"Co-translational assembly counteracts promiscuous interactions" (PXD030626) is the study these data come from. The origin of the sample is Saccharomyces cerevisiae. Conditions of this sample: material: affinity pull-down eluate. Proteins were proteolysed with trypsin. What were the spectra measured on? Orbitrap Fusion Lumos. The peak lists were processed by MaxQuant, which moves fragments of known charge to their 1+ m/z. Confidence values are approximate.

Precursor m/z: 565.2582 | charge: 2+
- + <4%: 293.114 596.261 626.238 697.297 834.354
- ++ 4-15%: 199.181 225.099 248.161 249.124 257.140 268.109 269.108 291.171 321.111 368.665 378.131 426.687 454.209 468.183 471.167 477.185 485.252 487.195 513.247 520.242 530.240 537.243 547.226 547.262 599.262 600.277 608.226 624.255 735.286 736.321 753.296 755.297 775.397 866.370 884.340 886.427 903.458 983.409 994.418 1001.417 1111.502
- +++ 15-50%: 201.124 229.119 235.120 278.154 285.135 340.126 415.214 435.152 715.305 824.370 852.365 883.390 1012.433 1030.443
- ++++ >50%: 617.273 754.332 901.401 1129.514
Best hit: VEFHSDHMK
Reliability: confident, 99%
PTMs: none
Calculated monoisotopic mass: 1128.5022 Da
Precursor mass error: -0.3 ppm
Bond coverage: 8 of 8
From protein: Pyruvate decarboxylase isozyme 1 (PDC1, P06169)
Location: 307-315
Order taken from the database: none
Peaks accounted for:
mz,ion
201.12,a2
225.10,internal HS
229.12,b2
257.14,internal FH-CO
269.11,internal HM
278.15,y2
285.14,internal FH
340.13,internal HSD
368.67,y6-H2O++
415.21,y3
426.69,b7++
471.17,internal SDHM
477.19,internal HSDH
485.25,a4
487.20,internal FHSD
513.25,b4
530.24,y4
599.26,y5-H2O
600.28,b5
617.27,y5
697.30,b6-H2O
715.31,b6
736.32,y6-H2O
754.33,y6
824.37,a7
834.35,b7-H2O
852.37,b7
883.39,y7-H2O
901.40,y7
983.41,b8
1012.43,y8-H2O
1030.44,y8
1129.51,p